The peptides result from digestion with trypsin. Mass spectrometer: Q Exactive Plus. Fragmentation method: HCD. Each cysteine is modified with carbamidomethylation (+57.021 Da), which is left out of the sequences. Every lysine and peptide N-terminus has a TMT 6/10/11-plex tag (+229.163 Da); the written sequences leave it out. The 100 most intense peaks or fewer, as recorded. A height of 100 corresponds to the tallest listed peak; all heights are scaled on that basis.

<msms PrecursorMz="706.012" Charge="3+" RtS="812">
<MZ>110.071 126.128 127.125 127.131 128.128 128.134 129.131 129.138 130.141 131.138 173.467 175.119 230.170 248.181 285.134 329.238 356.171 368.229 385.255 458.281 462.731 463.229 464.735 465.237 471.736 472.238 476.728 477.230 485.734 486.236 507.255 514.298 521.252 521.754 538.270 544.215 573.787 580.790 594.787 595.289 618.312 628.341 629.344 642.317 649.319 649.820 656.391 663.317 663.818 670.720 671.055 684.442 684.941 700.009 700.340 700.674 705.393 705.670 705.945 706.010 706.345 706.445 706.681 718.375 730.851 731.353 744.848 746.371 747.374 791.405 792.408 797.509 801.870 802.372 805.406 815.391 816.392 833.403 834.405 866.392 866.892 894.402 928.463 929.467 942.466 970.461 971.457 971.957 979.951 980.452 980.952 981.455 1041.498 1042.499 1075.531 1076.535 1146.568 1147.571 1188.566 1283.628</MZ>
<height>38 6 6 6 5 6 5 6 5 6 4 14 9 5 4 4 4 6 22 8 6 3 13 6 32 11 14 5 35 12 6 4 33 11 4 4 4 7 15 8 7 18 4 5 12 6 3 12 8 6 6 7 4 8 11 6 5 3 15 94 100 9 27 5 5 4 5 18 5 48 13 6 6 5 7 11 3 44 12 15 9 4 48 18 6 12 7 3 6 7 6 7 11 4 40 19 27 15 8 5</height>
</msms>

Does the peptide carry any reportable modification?
Negative.

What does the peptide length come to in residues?
15 residues long.

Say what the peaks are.
175.119 y1 | 385.255 y3 | 514.298 y4 | 628.341 y5 | 791.405 y6 | 928.463 y7 | 464.735 y7++ | 1075.531 y8 | 538.270 y8++ | 1146.568 y9 | 573.787 y9++ | 1283.628 y10 | 642.317 y10++ | 894.402 y14++ | 329.238 b1 | 458.281 b2 | 618.312 b3 | 746.371 b4 | 833.403 b5 | 970.461 b6 | 485.734 b6++ | 1041.498 b7 | 521.252 b7++ | 1188.566 b8 | 594.787 b8++ | 663.317 b9++ | 744.848 b10++ | 801.870 b11++ | 866.392 b12++ | 368.229 y3-NH3 | 815.391 b5-H2O | 476.728 b6-H2O++ | 718.375 a4 | 805.406 a5 | 942.466 a6 | 700.009 prec-H2O+++ | 706.010 prec+++ | 285.134 internal FH | 356.171 internal HAF | 544.215 internal HYNE | 110.071 immonium H | 230.170 tag ion | 126.128 reporter ion | 127.125 reporter ion | 127.131 reporter ion | 128.128 reporter ion | 128.134 reporter ion | 129.131 reporter ion | 129.138 reporter ion | 130.141 reporter ion | 131.138 reporter ion | 465.237 y7++ isotope | 477.230 b6-H2O++ isotope | 486.236 b6++ isotope | 521.754 b7++ isotope | 595.289 b8++ isotope | 629.344 y5 isotope | 663.818 b9++ isotope | 700.340 prec-H2O+++ isotope | 700.674 prec-H2O+++ 2nd isotope | 706.345 prec+++ isotope | 706.681 prec+++ 2nd isotope | 747.374 b4 isotope | 792.408 y6 isotope | 802.372 b11++ isotope | 816.392 b5-H2O isotope | 834.405 b5 isotope | 866.892 b12++ isotope | 929.467 y7 isotope | 971.457 b6 isotope | 1042.499 b7 isotope | 1076.535 y8 isotope | 1147.571 y9 isotope

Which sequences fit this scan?
* VECQSHAFHYNEPLR (high, 99%)